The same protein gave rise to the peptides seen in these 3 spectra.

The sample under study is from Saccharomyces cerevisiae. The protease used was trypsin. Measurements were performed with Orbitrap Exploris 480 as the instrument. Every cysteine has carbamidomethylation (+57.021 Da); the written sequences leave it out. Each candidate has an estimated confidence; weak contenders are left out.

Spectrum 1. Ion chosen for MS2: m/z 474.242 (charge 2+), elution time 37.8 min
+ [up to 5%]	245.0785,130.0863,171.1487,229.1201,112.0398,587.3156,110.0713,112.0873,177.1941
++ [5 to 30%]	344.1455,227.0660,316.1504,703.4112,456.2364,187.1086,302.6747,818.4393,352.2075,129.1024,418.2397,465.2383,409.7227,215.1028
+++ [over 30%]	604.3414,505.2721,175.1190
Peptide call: (+42.01)-SDVVSKDR
Confidence in the match: very strong, 99%
Peaks accounted for: y1 175.1190 | y3 418.2397 | y4 505.2721 | y5 604.3414 | y5 2+ 302.6747 | y6 703.4112 | y6 2+ 352.2075 | y7 818.4393 | y7 2+ 409.7227 | b2 245.0785 | b3 344.1455 | y5-NH3 587.3156 | b2-H2O 227.0660 | a3 316.1504 | prec-H2O 2+ 465.2383 | int(VS) 187.1086 | int(DV) 215.1028 | imm(R-NH3) 112.0873

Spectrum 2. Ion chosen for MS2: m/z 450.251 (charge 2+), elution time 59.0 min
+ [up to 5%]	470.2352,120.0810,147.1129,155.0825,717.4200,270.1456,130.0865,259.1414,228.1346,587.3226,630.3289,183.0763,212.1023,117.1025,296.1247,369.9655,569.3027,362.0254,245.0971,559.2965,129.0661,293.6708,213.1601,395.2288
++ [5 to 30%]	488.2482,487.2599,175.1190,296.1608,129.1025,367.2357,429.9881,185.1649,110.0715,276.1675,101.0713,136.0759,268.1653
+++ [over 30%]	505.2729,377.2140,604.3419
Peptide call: (-17.03)-QALVQTTR
Confidence in the match: very strong, 99%
Peaks accounted for: y1 175.1190 | y2 276.1675 | y3 377.2140 | y4 505.2729 | y5 604.3419 | y6 717.4200 | b2 183.0763 | b3 296.1608 | b4 395.2288 | y2-NH3 259.1414 | y4-H2O 487.2599 | y4-NH3 488.2482 | y5-H2O 2+ 293.6708 | a2 155.0825 | a3 268.1653 | a4 367.2357 | int(LV-CO) 185.1649 | int(LV) 213.1601 | int(VQ) 228.1346 | imm(Q) 101.0713

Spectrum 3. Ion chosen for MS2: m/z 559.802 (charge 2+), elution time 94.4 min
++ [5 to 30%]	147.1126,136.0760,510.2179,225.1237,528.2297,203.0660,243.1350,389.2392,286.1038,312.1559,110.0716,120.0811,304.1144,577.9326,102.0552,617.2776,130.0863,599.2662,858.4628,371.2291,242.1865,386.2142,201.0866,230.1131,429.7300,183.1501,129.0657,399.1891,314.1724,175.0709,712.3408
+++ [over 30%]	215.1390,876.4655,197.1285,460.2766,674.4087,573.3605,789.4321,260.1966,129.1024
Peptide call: ELSDTIAELK
Confidence in the match: very strong, 99%
Peaks accounted for: y1 147.1126 | y2 260.1966 | y3 389.2392 | y4 460.2766 | y5 573.3605 | y6 674.4087 | y7 789.4321 | y8 876.4655 | b2 243.1350 | y1-H2O 129.1024 | y1-NH3 130.0863 | y2-H2O 242.1865 | y3-H2O 371.2291 | y7-H2O 2+ 386.2142 | y8-H2O 858.4628 | y8-H2O 2+ 429.7300 | b2-H2O 225.1237 | b3-H2O 312.1559 | b5-H2O 528.2297 | a1 102.0552 | a2 215.1390 | int(SD-CO) 175.0709 | int(AE) 201.0866 | int(SD) 203.0660 | int(SDT-H2O) 286.1038 | int(SDT) 304.1144 | int(IAE) 314.1724

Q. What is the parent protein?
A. Peroxisomal membrane protein PEX14 (PEX14, P53112).

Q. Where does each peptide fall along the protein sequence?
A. SDVVSKDR (2-9), ELSDTIAELK (169-178), QALVQTTR (179-186).

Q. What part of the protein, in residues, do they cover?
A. Coverage = 26/341 residues = 8%.